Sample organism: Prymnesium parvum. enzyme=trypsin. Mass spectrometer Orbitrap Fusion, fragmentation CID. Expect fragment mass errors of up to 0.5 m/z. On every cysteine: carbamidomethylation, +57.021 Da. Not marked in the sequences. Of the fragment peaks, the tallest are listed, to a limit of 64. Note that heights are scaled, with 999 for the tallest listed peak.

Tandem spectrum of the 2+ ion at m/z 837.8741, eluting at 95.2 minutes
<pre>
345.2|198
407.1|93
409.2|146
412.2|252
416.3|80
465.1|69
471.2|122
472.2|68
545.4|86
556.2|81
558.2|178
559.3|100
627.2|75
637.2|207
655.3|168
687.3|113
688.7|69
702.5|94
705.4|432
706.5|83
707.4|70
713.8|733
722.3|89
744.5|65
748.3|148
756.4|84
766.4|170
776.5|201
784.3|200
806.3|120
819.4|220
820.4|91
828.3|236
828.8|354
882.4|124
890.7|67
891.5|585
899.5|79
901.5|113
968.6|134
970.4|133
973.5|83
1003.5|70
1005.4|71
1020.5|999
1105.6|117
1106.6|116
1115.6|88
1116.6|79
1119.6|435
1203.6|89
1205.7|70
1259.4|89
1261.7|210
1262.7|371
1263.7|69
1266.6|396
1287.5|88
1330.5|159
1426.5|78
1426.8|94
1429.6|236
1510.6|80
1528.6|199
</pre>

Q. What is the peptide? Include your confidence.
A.
- TFCFVEDACEAVVK (0.99)

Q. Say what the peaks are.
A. y3 345.2, y4 416.3, y5 545.4, y6 705.4, y7 776.5, y8 891.5, y9 1020.5, y10 1119.6, y11 1266.6, y12++ 713.8, b3 409.2, b4 556.2, b5 655.3, b6 784.3, b7 899.5, b8 970.4, b10 1259.4, b11 1330.5, b12 1429.6, b13 1528.6, y6-H2O 687.3, y9-NH3 1003.5, b5-H2O 637.2, b6-H2O 766.4, b13-H2O 1510.6, a5 627.2, a6 756.4, p-H2O++ 828.8, y6 iso1 706.5

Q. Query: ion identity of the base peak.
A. That peak, m/z 1020.5, is y9: the last 9 residues (EDACEAVVK), charge 1+.

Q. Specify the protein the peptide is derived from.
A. NAD-dependent epimerase/dehydratase domain-containing protein (AB1Y20_002882, A0AB34J9V3), residues 245 to 258.

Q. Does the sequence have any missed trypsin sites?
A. No, none.

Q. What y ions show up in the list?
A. y3, y4, y5, y6, y7, y8, y9, y10, y11 and y12.